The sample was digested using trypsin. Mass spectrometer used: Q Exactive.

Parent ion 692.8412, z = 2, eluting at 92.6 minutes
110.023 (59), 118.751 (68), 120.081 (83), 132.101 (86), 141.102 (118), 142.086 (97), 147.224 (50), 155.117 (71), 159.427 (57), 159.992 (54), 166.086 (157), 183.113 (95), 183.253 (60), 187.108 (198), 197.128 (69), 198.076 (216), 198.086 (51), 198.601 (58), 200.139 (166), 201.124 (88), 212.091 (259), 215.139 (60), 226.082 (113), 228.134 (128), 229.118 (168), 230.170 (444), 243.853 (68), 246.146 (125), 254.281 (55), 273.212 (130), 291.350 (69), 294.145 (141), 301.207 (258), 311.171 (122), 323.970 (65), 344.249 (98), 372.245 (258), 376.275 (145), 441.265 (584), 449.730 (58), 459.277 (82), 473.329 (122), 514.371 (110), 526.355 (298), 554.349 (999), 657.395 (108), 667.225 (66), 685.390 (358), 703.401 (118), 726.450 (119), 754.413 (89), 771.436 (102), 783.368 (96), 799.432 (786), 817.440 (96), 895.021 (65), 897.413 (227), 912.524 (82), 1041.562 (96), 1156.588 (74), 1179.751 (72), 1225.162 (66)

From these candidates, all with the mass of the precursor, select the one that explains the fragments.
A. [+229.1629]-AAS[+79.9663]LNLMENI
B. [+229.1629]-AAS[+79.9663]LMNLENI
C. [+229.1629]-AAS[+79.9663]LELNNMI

B - [+229.1629]-AAS[+79.9663]LMNLENI.

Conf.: 0.99
Identified fragments: [(132.101, "y1"), (228.134, "y2-H2O"), (229.118, "y2-NH3"), (230.170, "whole tag"), (246.146, "y2"), (273.212, "a1"), (301.207, "b1"), (344.249, "a2"), (372.245, "b2"), (441.265, "b3-H3PO4"), (554.349, "b4-H3PO4"), (685.390, "b5-H3PO4"), (783.368, "b5"), (799.432, "b6-H3PO4"), (897.413, "b6"), (912.524, "b7-H3PO4"), (1041.562, "b8-H3PO4")]